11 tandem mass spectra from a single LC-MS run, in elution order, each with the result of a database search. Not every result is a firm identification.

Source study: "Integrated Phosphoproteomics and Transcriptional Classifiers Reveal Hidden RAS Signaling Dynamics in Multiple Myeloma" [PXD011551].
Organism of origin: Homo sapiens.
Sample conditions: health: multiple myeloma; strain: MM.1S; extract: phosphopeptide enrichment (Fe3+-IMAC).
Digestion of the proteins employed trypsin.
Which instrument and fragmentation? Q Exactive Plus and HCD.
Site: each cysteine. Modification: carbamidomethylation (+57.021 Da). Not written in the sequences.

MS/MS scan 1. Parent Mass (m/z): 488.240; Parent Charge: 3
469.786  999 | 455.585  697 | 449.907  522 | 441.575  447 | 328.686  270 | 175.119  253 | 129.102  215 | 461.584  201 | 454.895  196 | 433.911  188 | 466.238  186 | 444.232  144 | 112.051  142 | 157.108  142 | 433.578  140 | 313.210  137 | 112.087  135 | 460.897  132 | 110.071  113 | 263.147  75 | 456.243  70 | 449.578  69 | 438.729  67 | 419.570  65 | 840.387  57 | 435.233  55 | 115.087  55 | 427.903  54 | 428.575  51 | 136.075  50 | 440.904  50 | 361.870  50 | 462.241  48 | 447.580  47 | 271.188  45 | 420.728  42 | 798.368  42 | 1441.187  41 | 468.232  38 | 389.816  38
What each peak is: 175.119 (y1 +R); 328.686 (y5++); 420.728 (y7++ +PS); 313.210 (b2 +RR); 157.108 (b2++); 263.147 (b4-H3PO4++); 455.585 (precursor-H3PO4+++); 112.087 (imm. R-NH3)
Ranked matches:
1) RRET(+79.97)PSPRPMR (confidence 95%)
Theoretical neutral mass: 1461.7024 Da | Matched intensity: 28% | Residues whose order the peaks leave open: E3-T4, P5-S6, P7-M10

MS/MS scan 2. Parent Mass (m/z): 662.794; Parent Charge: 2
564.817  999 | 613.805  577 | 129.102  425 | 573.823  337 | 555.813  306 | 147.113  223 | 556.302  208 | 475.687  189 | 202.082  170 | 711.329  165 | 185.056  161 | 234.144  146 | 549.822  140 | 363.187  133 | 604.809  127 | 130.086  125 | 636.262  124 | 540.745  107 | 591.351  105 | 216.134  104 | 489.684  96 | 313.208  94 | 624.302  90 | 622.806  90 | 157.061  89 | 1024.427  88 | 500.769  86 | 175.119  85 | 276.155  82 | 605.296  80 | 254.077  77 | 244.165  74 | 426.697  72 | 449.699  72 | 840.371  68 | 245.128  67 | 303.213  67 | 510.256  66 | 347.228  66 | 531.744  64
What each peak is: 147.113 (y1 +K); 234.144 (y2 +S); 347.228 (y3 +L); 591.351 (y5 +PF); 313.208 (b2 +RR); 489.684 (b7++); 129.102 (y1-H2O); 130.086 (y1-NH3); 216.134 (y2-H2O); 636.262 (b5-H3PO4); 540.745 (b9-H3PO4++); 613.805 (precursor-H3PO4++)
Ranked matches:
1) RRS(+79.97)SS(+79.97)PFLSK (confidence 50%)
2) RRSS(+79.97)S(+79.97)PFLSK (confidence 35%)
3) RRS(+79.97)S(+79.97)SPFLSK (confidence 10%)
Too few site-determining ions to place the modification firmly.

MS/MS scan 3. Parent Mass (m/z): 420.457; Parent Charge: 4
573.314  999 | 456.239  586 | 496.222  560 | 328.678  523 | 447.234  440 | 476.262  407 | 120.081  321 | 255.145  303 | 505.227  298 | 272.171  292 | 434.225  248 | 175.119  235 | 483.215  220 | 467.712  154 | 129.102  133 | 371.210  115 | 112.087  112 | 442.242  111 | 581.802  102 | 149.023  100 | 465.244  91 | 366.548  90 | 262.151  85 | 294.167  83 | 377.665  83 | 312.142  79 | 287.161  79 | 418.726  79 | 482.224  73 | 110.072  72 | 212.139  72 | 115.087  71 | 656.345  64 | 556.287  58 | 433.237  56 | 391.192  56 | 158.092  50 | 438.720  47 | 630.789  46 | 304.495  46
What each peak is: 175.119 (y1 +R); 272.171 (y2 +P); 476.262 (y4 +GF); 573.314 (y5 +P); 287.161 (y5++); 294.167 (b2 +RH); 377.665 (b5++ +RHS(+79.97)); 505.227 (b8++ +PTG); 630.789 (b11++ +PPG); 158.092 (y1-NH3); 255.145 (y2-NH3); 556.287 (y5-NH3); 433.237 (b3-NH3); 656.345 (b5-H3PO4); 328.678 (b5-H3PO4++); 467.712 (b7-H2O++); 456.239 (b8-H3PO4++); 496.222 (b8-H2O++); 581.802 (b11-H3PO4++); 110.072 (imm. H); 112.087 (imm. R-NH3); 120.081 (imm. F)
Ranked matches:
1) RHRHS(+79.97)PTGPPGFPR (confidence 99%)
Theoretical neutral mass: 1677.8002 Da | Matched intensity: 72% | Residues whose order the peaks leave open: R1-H2, R3-S5, P6-G8

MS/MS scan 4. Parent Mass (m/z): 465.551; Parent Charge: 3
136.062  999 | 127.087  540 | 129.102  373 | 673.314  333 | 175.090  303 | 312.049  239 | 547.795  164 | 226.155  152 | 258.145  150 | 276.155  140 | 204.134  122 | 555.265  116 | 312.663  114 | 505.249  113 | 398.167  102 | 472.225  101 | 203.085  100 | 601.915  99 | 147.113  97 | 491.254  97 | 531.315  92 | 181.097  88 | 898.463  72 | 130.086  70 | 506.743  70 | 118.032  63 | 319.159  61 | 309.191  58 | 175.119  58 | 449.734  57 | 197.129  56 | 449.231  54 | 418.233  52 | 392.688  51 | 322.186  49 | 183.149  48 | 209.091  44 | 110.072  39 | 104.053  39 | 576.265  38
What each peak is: 147.113 (y1 +K); 276.155 (y2 +E); 576.265 (y6); 673.314 (y7 +P); 898.463 (y9 +PK); 449.734 (y9++); 203.085 (b2 +AM); 129.102 (y1-H2O); 130.086 (y1-NH3); 258.145 (y2-H2O); 491.254 (y10-H3PO4++); 547.795 (y11-H3PO4++); 175.090 (a2); 398.167 (PAGGD internal); 104.053 (imm. M)
Ranked matches:
1) AMLT(+79.97)PKPAGGDEK (confidence 99%)
Theoretical neutral mass: 1393.6313 Da | Matched intensity: 38% | Residues whose order the peaks leave open: A1-M2, L3-T4, P5-K6, A8-D11

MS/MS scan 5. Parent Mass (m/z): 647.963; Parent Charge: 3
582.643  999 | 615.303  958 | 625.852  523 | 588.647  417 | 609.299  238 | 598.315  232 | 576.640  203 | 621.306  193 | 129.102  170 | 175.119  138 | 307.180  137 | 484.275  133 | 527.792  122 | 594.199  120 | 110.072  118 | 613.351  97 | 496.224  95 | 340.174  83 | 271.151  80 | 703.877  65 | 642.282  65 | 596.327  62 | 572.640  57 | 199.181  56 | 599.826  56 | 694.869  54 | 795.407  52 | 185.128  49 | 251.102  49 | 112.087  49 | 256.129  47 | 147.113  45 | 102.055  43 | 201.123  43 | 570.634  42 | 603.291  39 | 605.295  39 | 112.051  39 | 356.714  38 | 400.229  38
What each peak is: 175.119 (y1 +R); 613.351 (y5); 307.180 (y5++); 356.714 (y6++ +V); 400.229 (y7++ +S); 484.275 (y9++ +PA); 527.792 (y10++ +S); 625.852 (y12++ +PV); 271.151 (b2 +RN); 596.327 (y5-NH3); 703.877 (y14-H3PO4++); 340.174 (b3-H3PO4); 594.199 (b5-H3PO4); 615.303 (precursor-H3PO4+++); 642.282 (precursor-NH3+++); 256.129 (SPA internal); 112.087 (imm. R-NH3)
Ranked matches:
1) RNS(+79.97)SS(+79.97)PVSPASVPGQRR (confidence 90%)
Theoretical neutral mass: 1940.8619 Da | Matched intensity: 45% | Residues whose order the peaks leave open: R1-N2, S3-S5, P6-V7, P9-A10, P13-R16

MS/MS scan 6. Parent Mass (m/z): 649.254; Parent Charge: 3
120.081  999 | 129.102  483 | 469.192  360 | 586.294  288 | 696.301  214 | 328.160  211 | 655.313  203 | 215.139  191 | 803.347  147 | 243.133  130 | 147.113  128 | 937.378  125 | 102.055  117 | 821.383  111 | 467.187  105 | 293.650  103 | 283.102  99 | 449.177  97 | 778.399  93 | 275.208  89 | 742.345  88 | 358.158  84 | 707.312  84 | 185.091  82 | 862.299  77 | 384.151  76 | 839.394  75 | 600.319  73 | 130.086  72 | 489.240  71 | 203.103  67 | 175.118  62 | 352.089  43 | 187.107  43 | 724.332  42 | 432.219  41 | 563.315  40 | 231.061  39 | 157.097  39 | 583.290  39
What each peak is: 147.113 (y1 +K); 432.219 (y4 +NGN); 489.240 (y5 +G); 586.294 (y6 +P); 293.650 (y6++); 937.378 (y9 +PSS(+79.97)); 469.192 (y9++); 862.299 (b8); 129.102 (y1-H2O); 130.086 (y1-NH3); 655.313 (y7-H3PO4); 328.160 (y7-H3PO4++); 742.345 (y8-H3PO4); 839.394 (y9-H3PO4); 283.102 (b3-H2O); 384.151 (b4-H2O); 102.055 (a1); 157.097 (PS-CO internal); 185.091 (PS internal); 203.103 (TT internal); 231.061 (DD internal); 352.089 (PSS(+79.97) internal); 120.081 (imm. F)
Ranked matches:
1) EGNTTEDDFPSS(+79.97)PGNGNK (confidence 90%)
Theoretical neutral mass: 1944.7375 Da | Matched intensity: 70% | Residues whose order the peaks leave open: E1-D8, P10-S12, N15-N17

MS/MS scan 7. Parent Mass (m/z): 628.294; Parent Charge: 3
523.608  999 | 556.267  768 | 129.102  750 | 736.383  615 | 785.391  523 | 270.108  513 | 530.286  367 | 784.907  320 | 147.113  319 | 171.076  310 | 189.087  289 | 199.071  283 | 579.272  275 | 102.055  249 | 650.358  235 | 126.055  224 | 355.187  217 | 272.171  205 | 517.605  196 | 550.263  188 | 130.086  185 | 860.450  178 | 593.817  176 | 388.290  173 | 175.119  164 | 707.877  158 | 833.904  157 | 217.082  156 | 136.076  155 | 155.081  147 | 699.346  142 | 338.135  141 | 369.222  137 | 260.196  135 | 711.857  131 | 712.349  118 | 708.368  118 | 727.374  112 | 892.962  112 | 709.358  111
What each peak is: 147.113 (y1 +K); 260.196 (y2 +L); 388.290 (y3 +K); 860.450 (y7); 699.346 (y11++); 556.267 (y14+++ +PGD); 217.082 (b2 +ES); 129.102 (y1-H2O); 130.086 (y1-NH3); 593.817 (y10-H3PO4++); 650.358 (y11-H3PO4++); 707.877 (y12-H3PO4++); 736.383 (y13-H3PO4++); 784.907 (y14-H3PO4++); 199.071 (b2-H2O); 102.055 (a1); 189.087 (a2); 270.108 (PGD internal)
Ranked matches:
1) ESPGDLTRS(+79.97)PEMDKLK (confidence 85%)
2) ESPGDLT(+79.97)RSPEMDKLK (confidence 10%)
Too few site-determining ions to place the modification firmly.
Theoretical neutral mass: 1881.8543 Da | Matched intensity: 53% | Residues whose order the peaks leave open: E1-S2, P3-D5, L6-S9, P10-D13

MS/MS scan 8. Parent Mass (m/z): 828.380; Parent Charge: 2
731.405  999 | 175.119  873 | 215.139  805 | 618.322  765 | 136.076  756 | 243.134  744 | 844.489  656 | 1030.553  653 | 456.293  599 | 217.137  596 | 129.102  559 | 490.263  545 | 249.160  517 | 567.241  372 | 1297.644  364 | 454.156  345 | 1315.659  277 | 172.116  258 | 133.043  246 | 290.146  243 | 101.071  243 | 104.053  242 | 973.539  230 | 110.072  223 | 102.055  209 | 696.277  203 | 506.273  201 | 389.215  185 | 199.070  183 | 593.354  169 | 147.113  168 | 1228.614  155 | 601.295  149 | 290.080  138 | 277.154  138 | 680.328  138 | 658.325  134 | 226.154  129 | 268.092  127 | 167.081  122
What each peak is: 175.119 (y1 +R); 290.146 (y2 +D); 389.215 (y3 +V); 490.263 (y4 +T); 618.322 (y5 +Q); 731.405 (y6 +I); 844.489 (y7 +I); 973.539 (y8 +E); 1030.553 (y9 +G); 243.134 (b2 +LE); 601.295 (y5-NH3); 1228.614 (y11-H3PO4); 1315.659 (y12-H3PO4); 658.325 (y12-H3PO4++); 215.139 (a2); 101.071 (imm. Q); 102.055 (imm. E)
Ranked matches:
1) LESS(+79.97)EGEIIQTVDR (confidence 90%)
2) LES(+79.97)SEGEIIQTVDR (confidence 10%)
Too few site-determining ions to place the modification firmly.
Theoretical neutral mass: 1654.7451 Da | Matched intensity: 54% | Residues whose order the peaks leave open: L1-E2, S3-E5

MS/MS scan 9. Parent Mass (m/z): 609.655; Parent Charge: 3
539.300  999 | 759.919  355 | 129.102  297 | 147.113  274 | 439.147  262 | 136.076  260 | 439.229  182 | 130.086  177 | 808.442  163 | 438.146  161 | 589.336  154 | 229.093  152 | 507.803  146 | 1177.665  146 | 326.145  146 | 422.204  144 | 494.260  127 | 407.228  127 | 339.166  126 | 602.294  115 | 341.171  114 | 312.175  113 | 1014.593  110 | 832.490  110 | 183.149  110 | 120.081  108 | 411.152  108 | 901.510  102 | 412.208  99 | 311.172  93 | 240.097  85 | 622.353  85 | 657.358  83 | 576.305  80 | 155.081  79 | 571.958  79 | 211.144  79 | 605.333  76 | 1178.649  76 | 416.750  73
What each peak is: 147.113 (y1 +K); 407.228 (y3 +PY); 494.260 (y4 +S); 622.353 (y5 +K); 832.490 (y7 +PL); 416.750 (y7++); 571.958 (y15+++); 211.144 (b2 +IP); 439.229 (b5 +GGN); 129.102 (y1-H2O); 130.086 (y1-NH3); 605.333 (y5-NH3); 901.510 (y8-H3PO4); 1014.593 (y9-H3PO4); 507.803 (y9-H3PO4++); 1177.665 (y10-H3PO4); 589.336 (y10-H3PO4++); 759.919 (y14-H3PO4++); 808.442 (y15-H3PO4++); 422.204 (b5-NH3); 183.149 (a2); 155.081 (PG internal); 229.093 (GGN internal); 326.145 (PGGN internal); 602.294 (PGGNIY internal); 136.076 (imm. Y)
Ranked matches:
1) IPGGNIYIS(+79.97)PLKSPYK (confidence 99%)
Theoretical neutral mass: 1825.9379 Da | Matched intensity: 61% | Residues whose order the peaks leave open: G3-N5, I6-S9, P10-L11, P14-Y15

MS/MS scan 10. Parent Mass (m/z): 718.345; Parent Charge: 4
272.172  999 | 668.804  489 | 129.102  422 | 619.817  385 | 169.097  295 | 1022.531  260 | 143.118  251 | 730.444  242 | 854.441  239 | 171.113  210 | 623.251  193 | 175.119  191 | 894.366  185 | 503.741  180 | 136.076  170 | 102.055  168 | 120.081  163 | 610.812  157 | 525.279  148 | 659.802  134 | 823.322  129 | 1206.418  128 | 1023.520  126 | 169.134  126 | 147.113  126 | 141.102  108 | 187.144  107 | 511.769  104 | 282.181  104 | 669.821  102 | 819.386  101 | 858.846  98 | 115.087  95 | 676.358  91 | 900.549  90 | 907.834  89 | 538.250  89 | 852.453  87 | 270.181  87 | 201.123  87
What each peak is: 175.119 (y1 +R); 272.172 (y2 +P); 623.251 (y5 +PSS(+79.97)); 503.741 (y9++); 854.441 (b9); 1022.531 (b11 +PA); 511.769 (b11++); 525.279 (y5-H3PO4); 538.250 (y10-H3PO4++); 668.804 (y13-H3PO4++); 819.386 (y16-H3PO4++); 120.081 (b3-H2O++); 141.102 (PA-CO internal); 143.118 (GL-CO internal); 169.097 (PA internal); 171.113 (GL internal); 201.123 (LS internal); 282.181 (PAL internal)
Ranked matches:
1) AKGLNPDGTPALSTLGGFS(+79.97)PASKPSS(+79.97)PR (confidence 80%)
2) AKGLNPDGTPALSTLGGFS(+79.97)PASKPS(+79.97)SPR (confidence 5%)
Too few site-determining ions to place the modification firmly.

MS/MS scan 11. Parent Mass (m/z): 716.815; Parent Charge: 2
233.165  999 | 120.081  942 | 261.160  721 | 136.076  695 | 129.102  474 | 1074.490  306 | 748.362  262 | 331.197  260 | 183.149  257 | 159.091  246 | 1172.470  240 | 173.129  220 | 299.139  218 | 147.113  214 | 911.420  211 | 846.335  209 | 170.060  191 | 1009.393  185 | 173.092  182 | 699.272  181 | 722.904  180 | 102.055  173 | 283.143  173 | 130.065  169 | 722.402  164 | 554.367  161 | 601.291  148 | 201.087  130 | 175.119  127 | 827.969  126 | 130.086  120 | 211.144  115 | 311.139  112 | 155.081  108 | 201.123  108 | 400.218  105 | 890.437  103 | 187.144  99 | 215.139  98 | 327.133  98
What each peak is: 147.113 (y1 +K); 331.197 (y3 +PS); 699.272 (y6 +SNS(+79.97)); 846.335 (y7 +F); 1009.393 (y8 +Y); 1172.470 (y9 +Y); 261.160 (b2 +IF); 129.102 (y1-H2O); 130.086 (y1-NH3); 400.218 (y4-H3PO4); 601.291 (y6-H3PO4); 748.362 (y7-H3PO4); 911.420 (y8-H3PO4); 1074.490 (y9-H3PO4); 233.165 (a2); 283.143 (FY-CO internal); 299.139 (YY-CO internal); 311.139 (FY internal); 327.133 (YY internal); 120.081 (imm. F); 136.076 (imm. Y)
Ranked matches:
1) IFYYFSNS(+79.97)PSK (confidence 95%)
Theoretical neutral mass: 1431.6112 Da | Matched intensity: 70% | Residues whose order the peaks leave open: I1-F2, S6-S8, P9-S10